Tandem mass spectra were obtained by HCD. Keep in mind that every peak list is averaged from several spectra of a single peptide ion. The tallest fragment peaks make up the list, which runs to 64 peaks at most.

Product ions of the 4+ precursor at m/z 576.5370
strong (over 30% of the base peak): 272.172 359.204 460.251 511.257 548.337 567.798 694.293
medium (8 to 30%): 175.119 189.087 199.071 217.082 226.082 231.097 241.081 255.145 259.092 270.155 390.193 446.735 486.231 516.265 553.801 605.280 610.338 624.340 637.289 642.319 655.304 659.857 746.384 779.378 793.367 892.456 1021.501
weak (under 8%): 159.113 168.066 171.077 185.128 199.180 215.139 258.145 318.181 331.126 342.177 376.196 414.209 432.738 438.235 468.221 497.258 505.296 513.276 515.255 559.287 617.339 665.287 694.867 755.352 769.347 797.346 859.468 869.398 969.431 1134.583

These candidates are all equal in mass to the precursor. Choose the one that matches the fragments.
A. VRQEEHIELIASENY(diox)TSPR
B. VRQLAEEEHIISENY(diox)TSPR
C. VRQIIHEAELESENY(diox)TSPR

VRQEEHIELIASENY(diox)TSPR, option A.

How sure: almost certain, 99%
Interpreted peaks:
171.077,int. TS-H2O
175.119,y1
185.128,int. IA
189.087,int. TS
199.071,int. SE-H2O
217.082,int. SE
231.097,int. EE-CO
241.081,int. EE-H2O
255.145,y2-NH3
259.092,int. EE
272.172,y2
331.126,int. SEN
342.177,y3-NH3
359.204,y3
390.193,b6++
414.209,int. RQE
446.735,b7++
460.251,y4
511.257,b8++
513.276,b4
559.287,b9-NH3++
567.798,b9++
624.340,b10++
637.289,y5-H2O
642.319,b5
655.304,y5
659.857,b11++
694.867,b12-NH3++
769.347,y6
779.378,b6
892.456,b7
1021.501,b8
1134.583,b9